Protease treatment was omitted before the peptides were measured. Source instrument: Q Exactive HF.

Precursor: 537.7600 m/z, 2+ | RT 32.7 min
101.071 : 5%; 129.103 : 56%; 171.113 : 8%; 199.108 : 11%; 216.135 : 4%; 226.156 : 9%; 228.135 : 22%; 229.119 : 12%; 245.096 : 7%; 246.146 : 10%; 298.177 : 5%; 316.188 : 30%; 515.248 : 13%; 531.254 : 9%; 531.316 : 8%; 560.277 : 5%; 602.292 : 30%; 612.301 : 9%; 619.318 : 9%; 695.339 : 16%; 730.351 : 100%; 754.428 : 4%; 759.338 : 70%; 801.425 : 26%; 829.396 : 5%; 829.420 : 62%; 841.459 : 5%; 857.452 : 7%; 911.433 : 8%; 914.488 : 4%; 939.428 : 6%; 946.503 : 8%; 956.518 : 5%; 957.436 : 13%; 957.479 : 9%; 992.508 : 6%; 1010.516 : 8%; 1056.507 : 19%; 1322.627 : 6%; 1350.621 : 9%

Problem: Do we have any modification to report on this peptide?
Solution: Yes, it bears oxidation on M6.

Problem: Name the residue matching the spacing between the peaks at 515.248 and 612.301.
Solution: gap=97.053; residue=proline (P); residue mass=97.053

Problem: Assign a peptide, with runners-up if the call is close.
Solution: KEQEPM(+15.99)PTV
Match confidence: confident

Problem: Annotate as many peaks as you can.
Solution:
101.07  immonium Q
298.18  y3-H2O+
316.19  y3+
515.25  b4+
560.28  y5+
612.30  b5+
695.34  b6-CH4SO+
759.34  b6+
939.43  b8-H2O+
957.44  b8+

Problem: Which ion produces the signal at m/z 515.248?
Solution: The peak at m/z 515.248 comes from b4+, that is, the first 4 residues (KEQE), charge 1+.

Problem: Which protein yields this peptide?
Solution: Jupiter microtubule associated homolog 2 (JPT2, Q9H910), residues 152 to 160.